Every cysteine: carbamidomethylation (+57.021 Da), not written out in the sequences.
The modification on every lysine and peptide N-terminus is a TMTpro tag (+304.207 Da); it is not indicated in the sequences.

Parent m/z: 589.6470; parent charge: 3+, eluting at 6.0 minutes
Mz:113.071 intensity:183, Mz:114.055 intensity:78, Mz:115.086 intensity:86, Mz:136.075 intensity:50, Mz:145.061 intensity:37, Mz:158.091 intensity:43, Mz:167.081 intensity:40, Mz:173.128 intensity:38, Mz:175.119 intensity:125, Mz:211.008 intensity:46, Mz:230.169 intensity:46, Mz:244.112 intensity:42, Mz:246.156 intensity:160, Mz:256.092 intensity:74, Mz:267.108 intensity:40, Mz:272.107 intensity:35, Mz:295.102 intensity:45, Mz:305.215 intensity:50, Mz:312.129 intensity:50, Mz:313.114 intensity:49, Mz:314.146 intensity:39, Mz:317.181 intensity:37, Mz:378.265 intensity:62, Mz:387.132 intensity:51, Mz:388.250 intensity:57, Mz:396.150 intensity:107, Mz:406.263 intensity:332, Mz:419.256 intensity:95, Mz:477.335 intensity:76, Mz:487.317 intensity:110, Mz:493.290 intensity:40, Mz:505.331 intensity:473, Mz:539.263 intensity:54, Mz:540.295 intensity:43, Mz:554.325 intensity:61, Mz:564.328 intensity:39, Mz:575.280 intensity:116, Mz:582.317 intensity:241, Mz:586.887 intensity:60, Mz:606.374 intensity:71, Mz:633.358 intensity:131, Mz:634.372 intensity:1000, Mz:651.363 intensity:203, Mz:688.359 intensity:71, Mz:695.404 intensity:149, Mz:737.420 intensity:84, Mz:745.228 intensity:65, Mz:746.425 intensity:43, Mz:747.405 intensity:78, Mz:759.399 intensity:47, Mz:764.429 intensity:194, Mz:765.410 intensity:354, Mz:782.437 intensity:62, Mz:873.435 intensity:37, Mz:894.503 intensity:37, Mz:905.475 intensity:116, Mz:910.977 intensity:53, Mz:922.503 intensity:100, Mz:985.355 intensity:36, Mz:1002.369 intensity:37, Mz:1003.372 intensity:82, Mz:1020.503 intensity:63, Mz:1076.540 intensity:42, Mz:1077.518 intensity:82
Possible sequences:
1. NYIAQNAIEAAER (prob. 98%)
Chemical formula: C70[13C]7H124N20[15N]2O25; Mass error: -5.2 ppm; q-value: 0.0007; Observed mass: 1765.919 Da; Residues the ladder does not order: A4-Q5, E9-E12
Fragment annotation: 136.075 = imm Y | 158.091 = y1-NH3+ | 175.119 = y1+ | 305.215 = whole tag | 419.256 = b1+ | 554.325 = a2+ | 575.280 = y5+ | 582.317 = b2+ | 688.359 = y6+ | 695.404 = b3+ | 759.399 = y7+ | 873.435 = y8+ | 894.503 = b5+

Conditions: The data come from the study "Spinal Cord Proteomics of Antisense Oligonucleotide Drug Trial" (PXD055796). The sample analysed here came from Homo sapiens. Conditions of this sample: run type: fraction series; material: spinal cord tissue; extract: high-pH reversed-phase peptide fraction; fraction: 60. The sample was digested using trypsin. Run on Orbitrap Astral, fragmented with HCD.